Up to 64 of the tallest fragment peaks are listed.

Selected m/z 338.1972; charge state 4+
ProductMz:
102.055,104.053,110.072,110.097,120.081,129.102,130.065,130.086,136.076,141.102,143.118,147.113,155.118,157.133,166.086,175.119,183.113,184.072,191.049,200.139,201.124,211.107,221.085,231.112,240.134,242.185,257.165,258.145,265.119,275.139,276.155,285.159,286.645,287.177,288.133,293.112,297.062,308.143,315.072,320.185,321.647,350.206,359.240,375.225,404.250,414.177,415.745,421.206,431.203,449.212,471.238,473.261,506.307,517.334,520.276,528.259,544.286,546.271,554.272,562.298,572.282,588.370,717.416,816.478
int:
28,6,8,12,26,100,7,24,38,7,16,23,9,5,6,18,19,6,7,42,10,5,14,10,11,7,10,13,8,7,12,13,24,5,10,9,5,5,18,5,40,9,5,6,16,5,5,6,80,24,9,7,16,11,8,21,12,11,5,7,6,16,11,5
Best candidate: LKYEVEALKEK
Chance of being right: 99%
Modifications: none
Chemical formula: C62H104N14O19
Calculated mass: 1348.7602 Da
Mass error: -0.4 ppm
Share of listed intensity explained: 35%
Bond coverage: 9 of 10
Source protein: Nuclear distribution protein nudE-like 1 (Ndel1, Q9ERR1)
Stretches of unproven order: L1-K2
Matched peaks: 102.055 = Imm-E; 129.102 = y_1-H2O+; 130.086 = y_1-NH3+; 136.076 = Imm-Y; 147.113 = y_1+; 242.185 = b_2+; 258.145 = y_2-H2O+; 276.155 = y_2+; 350.206 = y_6-H2O++; 404.250 = y_3+; 421.206 = internal KYE; 473.261 = y_8++; 517.334 = y_4+; 520.276 = internal KYEV; 588.370 = y_5+; 717.416 = y_6+; 816.478 = y_7+

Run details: Biological source: Mus musculus. Sample conditions: material: whole brain lysate immunoprecipitate; treatment: anti-Gαo IP, GDP; dose: 100 µM nucleotide; extract: gel plug in-gel tryptic digest. The proteins had been digested by trypsin. Setup: Q Exactive Plus, HCD.